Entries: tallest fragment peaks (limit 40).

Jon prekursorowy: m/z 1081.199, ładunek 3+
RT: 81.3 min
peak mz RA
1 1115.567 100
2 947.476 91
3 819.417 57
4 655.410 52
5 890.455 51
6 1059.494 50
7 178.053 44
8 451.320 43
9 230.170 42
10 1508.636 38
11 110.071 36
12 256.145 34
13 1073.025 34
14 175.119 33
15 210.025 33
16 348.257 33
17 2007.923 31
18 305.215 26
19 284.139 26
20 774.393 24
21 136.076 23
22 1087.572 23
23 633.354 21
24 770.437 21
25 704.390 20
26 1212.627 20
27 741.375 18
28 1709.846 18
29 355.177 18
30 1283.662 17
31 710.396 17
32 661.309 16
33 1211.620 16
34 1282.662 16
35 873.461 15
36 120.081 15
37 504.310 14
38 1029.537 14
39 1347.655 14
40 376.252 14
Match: (tmtpro)-AQEADAGPAPWASGPNAAC(cam)ELVLTTM(ox)HR
Certainty: probable
Chemical formula: C132[13C]7H218N38[15N]2O45S2
Calculated mass: 3240.5617 Da
Matched intensity: 60%
Bond coverage: 13 of 27
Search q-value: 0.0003
Stretches of unproven order: P8-A9, W11-L21, T24-H27
Ion assignments: y1+ at 175.12; y5+ at 661.31; y6+ at 774.39; y7+ at 873.46; b1+ at 376.25; b2+ at 504.31; b3+ at 633.35; b4+ at 704.39; b5+ at 819.42; b6+ at 890.46; b7+ at 947.48; b9+ at 1115.57; b10+ at 1212.63; y6-CH4SO+ at 710.40; y10-CH4SO+ at 1211.62; y11-CH4SO+ at 1282.66; a1+ at 348.26; a9+ at 1087.57; int PW-CO at 256.15; int PW at 284.14; int APW at 355.18; immonium H at 110.07; intact tag at 305.22; y11-CH4SO+ iso1 at 1283.66

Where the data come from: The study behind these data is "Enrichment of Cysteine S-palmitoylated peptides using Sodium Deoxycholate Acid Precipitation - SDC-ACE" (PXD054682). The study covers Acyrthosiphon pisum and Mus musculus. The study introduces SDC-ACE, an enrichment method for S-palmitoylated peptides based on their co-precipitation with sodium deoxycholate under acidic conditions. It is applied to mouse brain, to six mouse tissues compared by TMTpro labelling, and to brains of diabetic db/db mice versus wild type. Sample conditions: material: tissue membrane protein fraction (pooled TMT mix of six tissues); tmt channels: kidney, heart, brain, liver, brown adipose tissue, white adipose tissue (2 replicates each), tissue mixture; extract: SDC-ACE enriched de-palmitoylated peptides; method: TMTpro labelling, high pH RP fractionation, Orbitrap Exploris 480, HCD; fraction: high pH fraction 05. Digested with trypsin. The experiment used HCD for fragmentation.